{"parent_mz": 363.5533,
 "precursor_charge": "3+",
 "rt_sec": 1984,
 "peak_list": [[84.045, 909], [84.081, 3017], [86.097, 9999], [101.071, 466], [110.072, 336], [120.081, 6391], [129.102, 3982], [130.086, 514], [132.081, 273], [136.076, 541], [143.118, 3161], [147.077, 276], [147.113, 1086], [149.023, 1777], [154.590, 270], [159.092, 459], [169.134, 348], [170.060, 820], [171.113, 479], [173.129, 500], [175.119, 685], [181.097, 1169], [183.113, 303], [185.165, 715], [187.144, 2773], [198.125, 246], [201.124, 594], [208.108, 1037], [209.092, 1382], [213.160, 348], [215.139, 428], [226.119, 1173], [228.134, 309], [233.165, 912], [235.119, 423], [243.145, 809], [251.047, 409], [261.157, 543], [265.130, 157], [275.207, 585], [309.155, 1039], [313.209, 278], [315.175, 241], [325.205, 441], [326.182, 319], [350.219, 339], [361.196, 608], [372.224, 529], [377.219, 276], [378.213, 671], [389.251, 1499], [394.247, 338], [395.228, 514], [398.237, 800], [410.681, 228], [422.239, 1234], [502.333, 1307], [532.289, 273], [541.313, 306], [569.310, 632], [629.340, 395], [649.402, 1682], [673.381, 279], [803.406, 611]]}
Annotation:
ion	m/z
y(1) +K	147.113
y(2) +K	275.207
y(3) +N	389.251
y(4) +L	502.333
y(5) +F	649.402
y(5)++	325.205
b(2) +QP	226.119
y(1)-H2O	129.102
y(1)-NH3	130.086
y(3)-NH3	372.224
b(2)-H2O	208.108
b(2)-NH3	209.092
b(3)-H2O	309.155
b(4)-H2O	422.239
b(5)-H2O	569.310
a(1)	101.071
a(2)	198.125
TI-CO internal	187.144
TI internal	215.139
LN internal	228.134
IF-CO internal	233.165
NK internal	243.145
IF internal	261.157
immonium Q-NH3	84.045
immonium K-NH3	84.081
immonium L/I	86.097
immonium F	120.081
Rank 1: QPTIFLNKK (0.99)
Theoretical neutral mass: 1087.6390 Da | Mass error: -0.8 ppm | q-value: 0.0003 | From protein: Small ribosomal subunit protein uS17 (DPMN_011404, A0A9D4S2G2) | Taxon: Dreissena polymorpha

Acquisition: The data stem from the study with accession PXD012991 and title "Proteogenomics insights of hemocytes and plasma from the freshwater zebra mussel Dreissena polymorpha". The sample was prepared from Dreissena polymorpha. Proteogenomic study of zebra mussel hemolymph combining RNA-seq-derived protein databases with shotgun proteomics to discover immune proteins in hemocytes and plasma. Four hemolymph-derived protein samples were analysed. The protein sample was treated with trypsin for digestion. The instrument used was Q Exactive.